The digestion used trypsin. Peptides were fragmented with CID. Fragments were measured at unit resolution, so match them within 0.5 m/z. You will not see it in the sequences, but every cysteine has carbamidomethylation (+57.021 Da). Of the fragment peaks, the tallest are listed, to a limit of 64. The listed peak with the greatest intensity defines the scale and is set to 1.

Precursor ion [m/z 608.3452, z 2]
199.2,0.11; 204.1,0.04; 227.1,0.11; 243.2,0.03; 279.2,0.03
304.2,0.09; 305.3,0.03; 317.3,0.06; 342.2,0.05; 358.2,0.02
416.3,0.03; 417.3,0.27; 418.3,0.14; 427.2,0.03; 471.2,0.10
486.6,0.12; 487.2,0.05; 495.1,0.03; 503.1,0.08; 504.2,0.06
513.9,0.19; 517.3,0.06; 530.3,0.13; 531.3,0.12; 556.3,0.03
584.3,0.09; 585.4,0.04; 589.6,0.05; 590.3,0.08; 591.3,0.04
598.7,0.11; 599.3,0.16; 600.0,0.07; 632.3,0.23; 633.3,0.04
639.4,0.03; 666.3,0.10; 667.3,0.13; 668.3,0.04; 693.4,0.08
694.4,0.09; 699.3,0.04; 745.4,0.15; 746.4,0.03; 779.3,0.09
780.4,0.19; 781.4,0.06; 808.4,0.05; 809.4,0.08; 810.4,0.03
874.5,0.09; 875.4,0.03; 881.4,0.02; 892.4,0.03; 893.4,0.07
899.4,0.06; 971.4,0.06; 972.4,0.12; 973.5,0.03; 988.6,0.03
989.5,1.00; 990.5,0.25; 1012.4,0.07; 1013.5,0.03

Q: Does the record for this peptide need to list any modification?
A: No, nothing to report.

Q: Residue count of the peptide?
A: Residue count: 11.

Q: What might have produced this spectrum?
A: {"LIDEIDTVLGK": 0.99}

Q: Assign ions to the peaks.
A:
204.1,y2
317.3,y3
416.3,y4
517.3,y5
632.3,y6
745.4,y7
874.5,y8
989.5,y9
227.1,b2
342.2,b3
471.2,b4
584.3,b5
699.3,b6
899.4,b8
1012.4,b9
971.4,y9-H2O
972.4,y9-NH3
881.4,b8-H2O
199.2,a2
556.3,a5
599.3,precursor-H2O++
585.4,b5 isotope
633.3,y6 isotope
746.4,y7 isotope
875.4,y8 isotope
973.5,y9-NH3 isotope
990.5,y9 isotope
1013.5,b9 isotope

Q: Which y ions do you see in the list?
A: y2, y3, y4, y5, y6, y7, y8 and y9.